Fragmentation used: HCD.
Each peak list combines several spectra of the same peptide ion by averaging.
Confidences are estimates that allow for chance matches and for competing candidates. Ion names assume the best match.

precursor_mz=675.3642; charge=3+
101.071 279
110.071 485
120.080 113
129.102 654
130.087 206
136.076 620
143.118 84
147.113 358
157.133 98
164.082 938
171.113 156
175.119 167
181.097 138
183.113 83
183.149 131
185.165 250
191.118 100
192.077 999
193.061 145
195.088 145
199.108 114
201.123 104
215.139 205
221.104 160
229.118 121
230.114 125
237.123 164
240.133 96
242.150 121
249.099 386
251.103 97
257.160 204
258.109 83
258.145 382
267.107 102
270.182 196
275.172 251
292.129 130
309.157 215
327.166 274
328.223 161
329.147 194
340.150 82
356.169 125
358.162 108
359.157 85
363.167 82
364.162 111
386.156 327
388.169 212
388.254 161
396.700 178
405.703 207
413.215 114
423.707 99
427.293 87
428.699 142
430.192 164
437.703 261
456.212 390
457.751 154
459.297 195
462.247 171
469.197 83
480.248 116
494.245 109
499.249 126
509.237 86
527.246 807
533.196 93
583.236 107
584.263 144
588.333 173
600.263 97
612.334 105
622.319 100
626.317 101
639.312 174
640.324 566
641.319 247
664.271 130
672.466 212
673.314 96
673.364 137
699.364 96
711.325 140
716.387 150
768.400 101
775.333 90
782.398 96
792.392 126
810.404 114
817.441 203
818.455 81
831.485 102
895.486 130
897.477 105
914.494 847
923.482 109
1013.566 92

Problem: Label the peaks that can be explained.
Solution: y1 +K = 147.113; y2 +Q = 275.172; y3 +I = 388.254; y4 +A = 459.297; y5 +E = 588.333; y6 +Q = 716.387; y7 +T = 817.441; y8 +P = 914.494; y8++ = 457.751; y9 +V = 1013.566; y1-H2O = 129.102; y1-NH3 = 130.087; y2-H2O = 257.160; y2-NH3 = 258.145; y6-NH3 = 699.364; y8-NH3 = 897.477; b16-NH3++ = 810.404; imm. Q = 101.071; imm. H = 110.071; y7 isotope = 818.455

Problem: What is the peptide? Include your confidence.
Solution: KCGHMGGKVLVPTQEAIQK
Posterior probability: 99%

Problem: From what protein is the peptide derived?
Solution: Isocitrate lyase (aceA, P0A9G6), residues 194 to 212.

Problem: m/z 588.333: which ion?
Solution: m/z 588.333 is assigned as y5, that is, the last 5 residues (EAIQK), charge 1+.

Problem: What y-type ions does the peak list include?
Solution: y1, y2, y3, y4, y5, y6, y7, y8 and y9.